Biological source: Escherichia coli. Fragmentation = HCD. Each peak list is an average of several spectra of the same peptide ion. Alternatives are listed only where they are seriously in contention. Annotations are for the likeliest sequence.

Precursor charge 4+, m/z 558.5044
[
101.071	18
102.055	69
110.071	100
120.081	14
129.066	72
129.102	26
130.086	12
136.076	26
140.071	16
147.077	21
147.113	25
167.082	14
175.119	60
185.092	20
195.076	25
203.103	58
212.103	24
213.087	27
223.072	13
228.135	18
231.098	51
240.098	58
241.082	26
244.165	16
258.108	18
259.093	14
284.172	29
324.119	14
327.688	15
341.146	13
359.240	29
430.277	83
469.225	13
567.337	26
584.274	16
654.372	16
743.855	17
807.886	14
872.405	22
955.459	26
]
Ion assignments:
175.119	y(1)
359.240	y(3)
430.277	y(4)
567.337	y(5)
284.172	y(5)(2+)
654.372	y(6)
327.688	y(6)(2+)
955.459	y(9)
584.274	y(11)(2+)
743.855	y(13)(2+)
807.886	y(14)(2+)
872.405	y(15)(2+)
258.108	b(2)
469.225	y(9)-H2O(2+)
240.098	b(2)-H2O
241.082	b(2)-NH3
341.146	b(3)-H2O
102.055	a(1)
185.092	int(PN[Deamidated]-CO)
203.103	int(TE-CO)
213.087	int(PN[Deamidated])
231.098	int(TE)
259.093	int(EE)
101.071	imm Q
110.071	imm H
136.076	imm Y
Possible sequences:
* EQTEEQYRPN[Deamidated]GDESHAALR [very high]
Modified residues: deamidation on N10
Intensity explained: 74%
Cleavages seen: 11 of 18
From protein: Flagellar M-ring protein (fliF, P25798)
Protein positions: 273-291
Order not shown by the fragments: E1-Q2, T3-E4, Y7-R8, P9-N10, G11-E13, A17-L18